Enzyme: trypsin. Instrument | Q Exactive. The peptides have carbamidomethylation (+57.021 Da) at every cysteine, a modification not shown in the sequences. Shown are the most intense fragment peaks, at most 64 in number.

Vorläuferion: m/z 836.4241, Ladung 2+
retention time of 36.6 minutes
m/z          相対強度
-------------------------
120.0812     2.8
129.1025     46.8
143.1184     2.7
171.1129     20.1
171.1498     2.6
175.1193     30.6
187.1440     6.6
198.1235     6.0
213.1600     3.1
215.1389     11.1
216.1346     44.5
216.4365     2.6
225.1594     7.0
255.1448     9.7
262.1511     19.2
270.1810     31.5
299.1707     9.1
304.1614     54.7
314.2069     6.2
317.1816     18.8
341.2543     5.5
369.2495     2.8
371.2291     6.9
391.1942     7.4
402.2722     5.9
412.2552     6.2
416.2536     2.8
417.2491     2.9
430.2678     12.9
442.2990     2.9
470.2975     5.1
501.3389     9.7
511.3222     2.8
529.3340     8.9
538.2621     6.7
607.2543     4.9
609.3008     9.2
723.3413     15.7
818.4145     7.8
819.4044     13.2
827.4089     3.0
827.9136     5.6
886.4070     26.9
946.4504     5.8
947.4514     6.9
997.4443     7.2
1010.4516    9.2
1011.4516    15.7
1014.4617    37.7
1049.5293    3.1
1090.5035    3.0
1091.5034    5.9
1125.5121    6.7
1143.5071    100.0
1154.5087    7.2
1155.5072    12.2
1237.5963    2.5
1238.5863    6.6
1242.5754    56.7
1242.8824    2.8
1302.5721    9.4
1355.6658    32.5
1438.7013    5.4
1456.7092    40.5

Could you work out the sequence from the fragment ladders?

With a charge of 2+, the precursor at m/z 836.4241 amounts to 1670.834 Da as a neutral molecule.

The y series is read from the C-terminus and starts from water plus a proton (19.018):
y1 175.1193: +156.1015 = R
y2 262.1511: +87.0318 = S
y3 391.1942: +129.0431 = E
y4 538.2621: +147.0679 = F
y5 609.3008: +71.0387 = A
y6 723.3413: +114.0405 = N
y7 886.4070: +163.0657 = Y
y8 1014.4617: +128.0547 = Q
y9 1143.5071: +129.0454 = E
y10 1242.5754: +99.0683 = V
y11 1355.6658: +113.0904 = L/I
y12 1456.7092: +101.0434 = T
Beyond the last y ion, up to the whole peptide (MH+): 215.13 = tentatively K + S, order unknown

The b series goes from the N-terminus, and its starting value is a proton (1.007):
b2 216.1346: +215.1273 = tentatively K + S, order unknown
b3 317.1816: +101.0470 = T
b4 430.2678: +113.0862 = L/I
b5 529.3340: +99.0662 = V

So far the sequence reads [gap 215.1273]TLVEQYNAFESR, with masses in place of the unread parts. Leu and Ile weigh the same, so both are written L.

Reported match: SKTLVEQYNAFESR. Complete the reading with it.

- SK: calculated 215.127, observed 215.1273
Whole peptide: calculated 1670.826 Da, measured 1670.834.

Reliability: confident, 99%
Assigned peaks: imm F (120.0812) | y1 (175.1193) | internal TL-CO (187.1440) | b2-H2O (198.1235) | internal LV (213.1600) | internal TL (215.1389) | b2 (216.1346) | y2 (262.1511) | b3-H2O (299.1707) | internal TLV (314.2069) | b3 (317.1816) | y3 (391.1942) | a4 (402.2722) | b4-H2O (412.2552) | b4 (430.2678) | a5 (501.3389) | b5-H2O (511.3222) | b5 (529.3340) | y4 (538.2621) | y5 (609.3008) | y6 (723.3413) | precursor-H2O²⁺ (827.4089) | precursor-NH3²⁺ (827.9136) | y7 (886.4070) | y8-NH3 (997.4443) | y8 (1014.4617) | y9 (1143.5071) | y10 (1242.5754) | y11 (1355.6658) | y12-H2O (1438.7013) | y12 (1456.7092)